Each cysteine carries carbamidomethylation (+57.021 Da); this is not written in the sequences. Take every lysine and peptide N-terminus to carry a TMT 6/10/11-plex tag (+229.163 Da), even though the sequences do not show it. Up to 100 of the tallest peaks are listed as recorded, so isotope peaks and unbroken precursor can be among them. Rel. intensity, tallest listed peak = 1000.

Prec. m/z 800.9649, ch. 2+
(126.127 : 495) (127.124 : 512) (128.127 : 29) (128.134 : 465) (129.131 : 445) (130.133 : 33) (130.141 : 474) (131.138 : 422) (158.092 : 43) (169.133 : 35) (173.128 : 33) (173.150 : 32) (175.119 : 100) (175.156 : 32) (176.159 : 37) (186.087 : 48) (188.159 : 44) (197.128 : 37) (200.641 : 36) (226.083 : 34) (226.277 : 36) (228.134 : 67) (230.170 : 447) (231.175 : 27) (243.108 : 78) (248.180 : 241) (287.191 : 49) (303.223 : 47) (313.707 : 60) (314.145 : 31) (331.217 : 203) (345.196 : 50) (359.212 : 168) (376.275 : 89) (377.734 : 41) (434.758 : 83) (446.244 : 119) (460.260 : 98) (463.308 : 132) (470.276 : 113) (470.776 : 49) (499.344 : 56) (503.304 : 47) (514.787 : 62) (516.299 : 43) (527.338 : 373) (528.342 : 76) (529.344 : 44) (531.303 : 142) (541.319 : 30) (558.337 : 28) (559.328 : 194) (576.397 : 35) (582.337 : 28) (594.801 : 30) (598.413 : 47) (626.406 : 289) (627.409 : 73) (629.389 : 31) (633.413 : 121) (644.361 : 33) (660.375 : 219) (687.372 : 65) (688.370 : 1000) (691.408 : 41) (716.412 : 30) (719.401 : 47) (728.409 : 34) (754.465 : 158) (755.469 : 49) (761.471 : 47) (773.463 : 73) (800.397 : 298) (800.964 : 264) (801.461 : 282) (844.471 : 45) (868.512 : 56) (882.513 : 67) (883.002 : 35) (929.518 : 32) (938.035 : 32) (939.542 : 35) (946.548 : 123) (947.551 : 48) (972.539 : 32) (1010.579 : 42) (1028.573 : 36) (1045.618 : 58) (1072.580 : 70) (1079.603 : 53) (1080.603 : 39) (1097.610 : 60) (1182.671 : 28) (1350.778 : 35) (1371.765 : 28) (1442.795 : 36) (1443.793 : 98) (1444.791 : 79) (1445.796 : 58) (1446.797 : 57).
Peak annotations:
ion	m/z
reporter	127.12
reporter	126.13
reporter	130.14
reporter	128.13
whole tag	230.17
reporter	129.13
reporter	131.14
prec++ iso1	801.46
prec++	800.96
y1	175.12
b8	1072.58
b1	287.19
b6	844.47
b3	516.30
y1-NH3	158.09
reporter	130.13
y8	972.54
b5	716.41
reporter	128.13
whole tag iso1	231.18
Ranked matches:
1. GTQLSQVEILQR | high
Monoisotopic mass: 1599.9147 Da
Error: +0.3 ppm
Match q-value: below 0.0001
Species: Homo sapiens
Neutral mass: 1599.915 Da

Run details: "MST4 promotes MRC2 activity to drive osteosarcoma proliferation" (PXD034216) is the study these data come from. The sample material stems from Homo sapiens. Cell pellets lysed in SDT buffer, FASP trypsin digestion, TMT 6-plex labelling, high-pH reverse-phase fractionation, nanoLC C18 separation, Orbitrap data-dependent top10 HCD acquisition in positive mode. The sample: strain: SaOS-2; material: osteosarcoma cells; tmt mix: MST4 overexpression and empty vector control, three replicates each. Cleaved with trypsin. The instrument was Orbitrap Fusion, and the fragmentation method was HCD.